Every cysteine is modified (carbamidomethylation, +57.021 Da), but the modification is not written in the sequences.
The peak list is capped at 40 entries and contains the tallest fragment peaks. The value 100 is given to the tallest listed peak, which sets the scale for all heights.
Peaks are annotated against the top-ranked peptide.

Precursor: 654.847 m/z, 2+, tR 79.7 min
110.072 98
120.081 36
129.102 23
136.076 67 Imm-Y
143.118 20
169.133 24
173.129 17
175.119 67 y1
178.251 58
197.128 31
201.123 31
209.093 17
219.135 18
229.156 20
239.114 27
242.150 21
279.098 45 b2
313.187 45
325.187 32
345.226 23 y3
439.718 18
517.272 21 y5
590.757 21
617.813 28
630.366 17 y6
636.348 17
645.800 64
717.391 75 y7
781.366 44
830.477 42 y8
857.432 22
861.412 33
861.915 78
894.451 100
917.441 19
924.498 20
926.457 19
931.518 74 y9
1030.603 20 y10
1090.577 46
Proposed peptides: {"YDVTLSLGDGLR": "near certain, 99%"}
Formula: C57H93N15O20
Calculated monoisotopic mass: 1307.6721 Da
Share of listed intensity explained: 30%
Backbone bonds with an ion: 8 of 11

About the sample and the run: Organism: Moorella thermoacetica ATCC 39073. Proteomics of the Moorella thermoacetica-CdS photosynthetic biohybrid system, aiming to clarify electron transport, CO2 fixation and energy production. Sample details: strain: ATCC 39073. Proteins were subjected to digestion with trypsin. Peptides were fragmented with HCD and the spectra were recorded on Orbitrap Fusion Lumos.